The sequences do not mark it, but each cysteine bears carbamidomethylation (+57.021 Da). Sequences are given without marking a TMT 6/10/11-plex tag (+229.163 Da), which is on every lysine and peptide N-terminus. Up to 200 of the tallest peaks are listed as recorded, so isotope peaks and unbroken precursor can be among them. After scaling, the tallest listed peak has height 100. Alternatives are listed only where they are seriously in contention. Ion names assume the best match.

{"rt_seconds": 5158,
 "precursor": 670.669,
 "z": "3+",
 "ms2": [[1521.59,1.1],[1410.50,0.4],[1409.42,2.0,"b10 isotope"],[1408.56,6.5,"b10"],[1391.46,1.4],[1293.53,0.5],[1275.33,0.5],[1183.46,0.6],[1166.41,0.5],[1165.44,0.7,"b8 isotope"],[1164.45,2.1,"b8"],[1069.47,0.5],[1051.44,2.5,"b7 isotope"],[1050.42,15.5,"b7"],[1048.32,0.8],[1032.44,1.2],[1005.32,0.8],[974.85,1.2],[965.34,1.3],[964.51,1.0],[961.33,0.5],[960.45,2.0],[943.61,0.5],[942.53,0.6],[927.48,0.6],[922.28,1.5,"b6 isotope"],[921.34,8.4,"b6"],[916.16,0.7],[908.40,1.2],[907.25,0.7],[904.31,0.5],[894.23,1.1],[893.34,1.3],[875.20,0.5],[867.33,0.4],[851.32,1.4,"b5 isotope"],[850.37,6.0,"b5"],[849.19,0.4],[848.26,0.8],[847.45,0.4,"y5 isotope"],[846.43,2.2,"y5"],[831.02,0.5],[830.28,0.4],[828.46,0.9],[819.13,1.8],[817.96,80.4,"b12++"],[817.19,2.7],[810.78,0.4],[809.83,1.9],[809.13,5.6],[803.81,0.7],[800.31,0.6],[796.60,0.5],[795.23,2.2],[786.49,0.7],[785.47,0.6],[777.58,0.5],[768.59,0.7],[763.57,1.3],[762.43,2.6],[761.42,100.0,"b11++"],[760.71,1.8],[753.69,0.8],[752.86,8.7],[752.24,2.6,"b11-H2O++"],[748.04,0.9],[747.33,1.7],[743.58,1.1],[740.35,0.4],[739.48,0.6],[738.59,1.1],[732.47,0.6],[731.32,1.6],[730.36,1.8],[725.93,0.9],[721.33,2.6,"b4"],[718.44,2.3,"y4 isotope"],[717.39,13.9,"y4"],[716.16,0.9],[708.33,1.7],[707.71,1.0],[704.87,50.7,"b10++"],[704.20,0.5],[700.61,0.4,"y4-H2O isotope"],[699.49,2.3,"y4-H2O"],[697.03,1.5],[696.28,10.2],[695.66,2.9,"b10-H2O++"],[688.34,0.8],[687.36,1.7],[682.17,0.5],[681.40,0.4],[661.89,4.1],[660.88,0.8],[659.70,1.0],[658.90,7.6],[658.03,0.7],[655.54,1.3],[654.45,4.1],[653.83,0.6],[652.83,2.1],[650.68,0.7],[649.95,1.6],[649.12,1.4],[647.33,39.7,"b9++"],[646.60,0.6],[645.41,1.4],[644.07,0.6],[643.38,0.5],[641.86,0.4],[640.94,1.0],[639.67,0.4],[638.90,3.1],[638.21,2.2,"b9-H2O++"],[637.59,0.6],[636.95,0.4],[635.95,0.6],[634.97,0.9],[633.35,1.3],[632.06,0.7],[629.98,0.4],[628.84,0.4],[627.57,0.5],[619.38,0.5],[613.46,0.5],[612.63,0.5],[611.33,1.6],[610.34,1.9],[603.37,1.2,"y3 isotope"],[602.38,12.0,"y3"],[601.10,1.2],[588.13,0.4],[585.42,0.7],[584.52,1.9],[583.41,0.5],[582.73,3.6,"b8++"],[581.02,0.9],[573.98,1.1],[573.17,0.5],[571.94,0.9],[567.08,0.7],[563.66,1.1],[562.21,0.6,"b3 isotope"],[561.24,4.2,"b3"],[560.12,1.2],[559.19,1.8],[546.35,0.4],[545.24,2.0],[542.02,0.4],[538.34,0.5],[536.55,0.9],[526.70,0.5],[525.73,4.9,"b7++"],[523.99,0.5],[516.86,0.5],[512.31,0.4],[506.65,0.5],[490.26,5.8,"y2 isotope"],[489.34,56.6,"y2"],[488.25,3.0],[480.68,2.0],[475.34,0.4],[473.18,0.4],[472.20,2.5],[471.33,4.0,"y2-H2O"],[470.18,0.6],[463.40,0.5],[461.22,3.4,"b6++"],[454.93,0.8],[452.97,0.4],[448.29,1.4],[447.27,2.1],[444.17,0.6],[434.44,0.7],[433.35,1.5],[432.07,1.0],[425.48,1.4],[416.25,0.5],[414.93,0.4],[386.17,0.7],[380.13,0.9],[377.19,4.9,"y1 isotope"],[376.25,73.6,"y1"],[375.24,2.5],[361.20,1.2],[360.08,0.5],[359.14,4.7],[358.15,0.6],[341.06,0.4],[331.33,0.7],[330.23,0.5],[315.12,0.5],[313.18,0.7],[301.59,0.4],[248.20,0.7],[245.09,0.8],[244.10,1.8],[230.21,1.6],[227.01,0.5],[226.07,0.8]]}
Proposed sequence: MAECEAENEDLLK
Reliability: 0.99
Other contenders: none found
Explained intensity: 73%
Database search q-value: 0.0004
Protein match: Coiled-coil domain-containing protein 77 (CCDC77, Q9BR77)
Taxon: Homo sapiens
Observed mass: 2008.985 Da
Order taken from the database: M1-E3

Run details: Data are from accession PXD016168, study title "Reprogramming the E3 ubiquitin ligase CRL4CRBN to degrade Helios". Sample species: Homo sapiens. Conditions of this sample: run type: fraction series; strain: Jurkat; material: cells; health: T-cell acute lymphoblastic leukemia cell line; time: 4 hours; tmt channels: vehicle (DMSO) x3, ALV1 1 µM, ALV2 1 µM; fraction: 2. Digested with trypsin. Fragmentation by CID; spectra measured on Orbitrap Fusion Lumos. MS2 resolution: low (0.5 m/z tolerance).